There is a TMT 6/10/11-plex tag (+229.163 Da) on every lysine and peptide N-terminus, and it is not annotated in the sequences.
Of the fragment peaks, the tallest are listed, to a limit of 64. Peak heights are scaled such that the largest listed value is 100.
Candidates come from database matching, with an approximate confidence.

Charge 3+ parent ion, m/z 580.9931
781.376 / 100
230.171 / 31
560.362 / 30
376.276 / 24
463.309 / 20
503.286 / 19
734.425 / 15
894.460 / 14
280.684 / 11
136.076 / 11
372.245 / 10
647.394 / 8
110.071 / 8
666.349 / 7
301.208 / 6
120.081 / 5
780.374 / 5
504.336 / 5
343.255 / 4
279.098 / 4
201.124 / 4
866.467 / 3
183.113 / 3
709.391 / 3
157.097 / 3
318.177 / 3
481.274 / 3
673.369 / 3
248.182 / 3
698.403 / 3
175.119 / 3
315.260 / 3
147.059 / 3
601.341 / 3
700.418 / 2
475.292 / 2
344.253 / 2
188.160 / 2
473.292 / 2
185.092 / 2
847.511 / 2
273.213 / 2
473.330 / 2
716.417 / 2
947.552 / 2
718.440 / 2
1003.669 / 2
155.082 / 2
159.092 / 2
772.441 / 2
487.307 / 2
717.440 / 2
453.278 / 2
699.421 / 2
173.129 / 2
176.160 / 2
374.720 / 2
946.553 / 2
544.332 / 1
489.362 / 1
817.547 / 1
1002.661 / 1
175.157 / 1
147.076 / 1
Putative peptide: AAMYDIISSPSK (99%)
Molecular formula: C72[13C]8H131N15[15N]2O23S; Calculated monoisotopic mass: 1739.9534 Da; Backbone bonds with an ion: 11 of 11; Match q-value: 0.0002; Protein's organism: Homo sapiens; Observed mass: 1739.957 Da; Residues whose order the peaks leave open: none
Peaks accounted for:
* 781.376 = b5
* 230.171 = whole tag
* 560.362 = y3
* 376.276 = y1
* 463.309 = y2
* 503.286 = b3
* 734.425 = y5
* 894.460 = b6
* 280.684 = y3(2+)
* 136.076 = Imm-Y
* 372.245 = b2
* 647.394 = y4
* 666.349 = b4
* 301.208 = b1
* 279.098 = internal-YD
* 201.124 = internal-IS
* 866.467 = a6
* 183.113 = internal-IS-H2O
* 157.097 = internal-SP-CO
* 475.292 = a3
* 344.253 = a2
* 185.092 = internal-SP
* 847.511 = y6
* 273.213 = a1
* 716.417 = y5-H2O
* 173.129 = internal-IS-CO

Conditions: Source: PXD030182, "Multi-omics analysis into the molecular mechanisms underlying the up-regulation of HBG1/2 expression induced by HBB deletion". The sample was sourced from Homo sapiens. Conditions of this sample: strain: HUDEP2; material: cells; mixed conditions: wild type and HBB knockout. The proteins had been digested by trypsin. MS instrument: LTQ Orbitrap | fragmentation: HCD.